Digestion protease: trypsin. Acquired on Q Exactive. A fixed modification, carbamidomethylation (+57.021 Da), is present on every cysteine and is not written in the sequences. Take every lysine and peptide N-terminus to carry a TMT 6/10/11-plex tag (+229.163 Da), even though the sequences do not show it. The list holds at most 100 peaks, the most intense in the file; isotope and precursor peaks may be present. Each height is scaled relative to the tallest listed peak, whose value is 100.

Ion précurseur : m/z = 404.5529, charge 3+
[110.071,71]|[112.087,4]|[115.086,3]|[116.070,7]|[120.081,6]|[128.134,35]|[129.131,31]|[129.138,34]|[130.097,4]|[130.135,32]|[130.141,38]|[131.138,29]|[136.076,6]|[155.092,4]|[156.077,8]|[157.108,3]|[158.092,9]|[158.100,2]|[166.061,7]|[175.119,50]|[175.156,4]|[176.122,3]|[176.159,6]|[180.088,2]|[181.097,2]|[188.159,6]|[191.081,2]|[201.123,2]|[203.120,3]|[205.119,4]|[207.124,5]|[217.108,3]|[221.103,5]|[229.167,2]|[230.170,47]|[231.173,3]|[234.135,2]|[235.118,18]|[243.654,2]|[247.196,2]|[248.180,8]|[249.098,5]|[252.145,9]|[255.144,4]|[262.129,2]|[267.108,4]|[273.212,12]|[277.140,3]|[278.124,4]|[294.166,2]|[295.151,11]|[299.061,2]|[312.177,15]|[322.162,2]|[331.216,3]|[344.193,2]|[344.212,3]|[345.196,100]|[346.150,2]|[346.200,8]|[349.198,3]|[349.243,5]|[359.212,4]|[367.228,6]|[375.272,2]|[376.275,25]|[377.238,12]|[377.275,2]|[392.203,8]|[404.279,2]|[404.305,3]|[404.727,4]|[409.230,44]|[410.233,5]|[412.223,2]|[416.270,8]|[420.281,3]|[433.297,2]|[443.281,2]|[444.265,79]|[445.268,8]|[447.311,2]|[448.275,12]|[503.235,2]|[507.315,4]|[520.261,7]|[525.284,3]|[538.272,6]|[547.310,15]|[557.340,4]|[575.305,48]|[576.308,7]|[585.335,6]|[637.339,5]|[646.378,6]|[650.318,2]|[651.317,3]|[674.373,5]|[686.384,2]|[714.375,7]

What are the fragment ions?
175.12: y1 +R; 312.18: y2 +H; 409.23: y3 +P; 205.12: y3^2+; 538.27: y4 +E; 637.34: y5 +V; 345.20: b1 +N(deam); 444.27: b2 +V; 575.31: b3 +M; 674.37: b4 +V; 157.11: y1-H2O; 158.09: y1-NH3; 294.17: y2-H2O; 295.15: y2-NH3; 392.20: y3-NH3; 520.26: y4-H2O; 416.27: a2; 547.31: a3; 646.38: a4; 207.12: int(PH-CO); 235.12: int(PH); 110.07: H immonium; 112.09: R-NH3 immonium; 230.17: tag ion; 128.13: reporter; 129.13: reporter; 129.14: reporter; 130.14: reporter; 130.14: reporter; 131.14: reporter; 176.12: y1 M+1; 231.17: tag ion M+1; 346.20: b1 M+1; 410.23: y3 M+1; 445.27: b2 M+1; 576.31: b3 M+1

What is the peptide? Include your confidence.
N(deam)VMVEPHR, confident

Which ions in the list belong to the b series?
b1, b2, b3 and b4.

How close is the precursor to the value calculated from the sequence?
Theoretical m/z 404.5517; mass error +3.1 ppm.